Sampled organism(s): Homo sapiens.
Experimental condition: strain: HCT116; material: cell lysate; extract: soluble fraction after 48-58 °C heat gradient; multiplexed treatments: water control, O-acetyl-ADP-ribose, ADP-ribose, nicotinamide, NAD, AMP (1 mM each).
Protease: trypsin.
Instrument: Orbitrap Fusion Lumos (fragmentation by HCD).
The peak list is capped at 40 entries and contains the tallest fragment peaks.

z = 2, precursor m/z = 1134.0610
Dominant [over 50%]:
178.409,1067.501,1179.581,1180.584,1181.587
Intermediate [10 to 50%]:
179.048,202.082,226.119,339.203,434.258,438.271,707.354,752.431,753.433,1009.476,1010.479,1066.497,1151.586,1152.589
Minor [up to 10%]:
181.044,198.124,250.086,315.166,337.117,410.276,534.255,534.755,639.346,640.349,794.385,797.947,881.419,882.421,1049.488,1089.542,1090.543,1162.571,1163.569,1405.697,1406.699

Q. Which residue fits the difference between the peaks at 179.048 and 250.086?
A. The observed gap, 71.038, agrees with the residue mass of alanine (A), 71.037.

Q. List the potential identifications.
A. [+304.2071]-EGTDSSQGIPQLVSNISAC[+57.0215] (99%)

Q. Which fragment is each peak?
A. {"179.048": "y1", "250.086": "y2", "315.166": "int. SNI", "337.117": "y3", "339.203": "int. IPQ", "434.258": "b1", "438.271": "int. PQLV", "639.346": "int. PQLVSN", "707.354": "b4", "794.385": "b5", "881.419": "b6", "1009.476": "b7", "1010.479": "b7 iso1", "1066.497": "b8", "1151.586": "a9", "1179.581": "b9"}

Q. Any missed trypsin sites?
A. No missed sites.

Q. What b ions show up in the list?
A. b1, b4, b5, b6, b7, b8 and b9.

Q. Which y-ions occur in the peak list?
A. y1, y2 and y3.

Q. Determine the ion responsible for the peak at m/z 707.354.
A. m/z: 707.354 | Ion: b4 | Description: the first 4 residues (EGTD), charge 1+